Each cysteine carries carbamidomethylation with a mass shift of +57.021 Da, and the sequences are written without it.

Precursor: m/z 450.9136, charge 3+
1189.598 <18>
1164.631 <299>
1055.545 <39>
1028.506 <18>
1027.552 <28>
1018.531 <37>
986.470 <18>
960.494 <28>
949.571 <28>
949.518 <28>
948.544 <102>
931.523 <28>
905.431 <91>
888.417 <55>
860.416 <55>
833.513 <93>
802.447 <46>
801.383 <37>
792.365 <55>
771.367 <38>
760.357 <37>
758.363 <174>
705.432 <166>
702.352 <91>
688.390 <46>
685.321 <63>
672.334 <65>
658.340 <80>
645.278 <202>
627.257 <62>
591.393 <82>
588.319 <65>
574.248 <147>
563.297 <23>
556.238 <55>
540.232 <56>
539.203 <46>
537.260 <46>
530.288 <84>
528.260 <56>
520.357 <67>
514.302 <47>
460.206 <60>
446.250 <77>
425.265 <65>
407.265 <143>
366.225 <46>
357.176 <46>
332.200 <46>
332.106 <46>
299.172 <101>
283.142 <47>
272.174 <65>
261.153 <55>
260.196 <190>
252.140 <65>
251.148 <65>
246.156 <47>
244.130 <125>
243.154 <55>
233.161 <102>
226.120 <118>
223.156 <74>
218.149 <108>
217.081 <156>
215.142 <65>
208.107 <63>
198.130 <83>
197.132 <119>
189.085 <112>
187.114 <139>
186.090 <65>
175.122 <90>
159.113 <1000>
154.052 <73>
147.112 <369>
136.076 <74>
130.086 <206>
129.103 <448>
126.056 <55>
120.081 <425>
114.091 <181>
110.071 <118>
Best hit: SVSEDKNALFLK
Confidence in the match: 0.99
PTMs: none
Formula: C60H99N15O20
Monoisotopic mass: 1349.7191 Da
Precursor mass error: -0.1 ppm
Matched intensity: 48%
Backbone bonds with an ion: 9 of 11
Protein's organism: Oryctolagus cuniculus
Neutral mass: 1349.719 Da
Residues the ladder does not order: S1-V2, S3-E4
Assigned peaks:
a2: 159.113
y1-H2O: 129.103
imm F: 120.081
y1: 147.112
y10: 1164.631
y1-NH3: 130.086
y2: 260.196
y6: 705.432
y3: 407.265
y8: 948.544
int. NAL: 299.172
y7: 833.513
y9-H2O++: 530.288
y5: 591.393
y4: 520.357
int. SEDK: 460.206
int. ALF: 332.200
b10-H2O++: 537.260
y6-NH3: 688.390
b7: 760.357
y8-NH3: 931.523

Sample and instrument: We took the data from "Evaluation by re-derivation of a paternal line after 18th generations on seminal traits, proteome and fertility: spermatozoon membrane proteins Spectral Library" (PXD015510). This one is from Oryctolagus cuniculus cuniculus. Pooled sperm membrane protein extracts resolved by 1D SDS-PAGE, 5 gel slices in-gel trypsin digested; nanoLC C18 30-min gradient on TripleTOF 5600, data-dependent acquisition for SWATH spectral library. Sample conditions: strain: paternal line R; material: spermatozoa. The protein sample was treated with trypsin for digestion. Instrument of acquisition: TripleTOF 5600.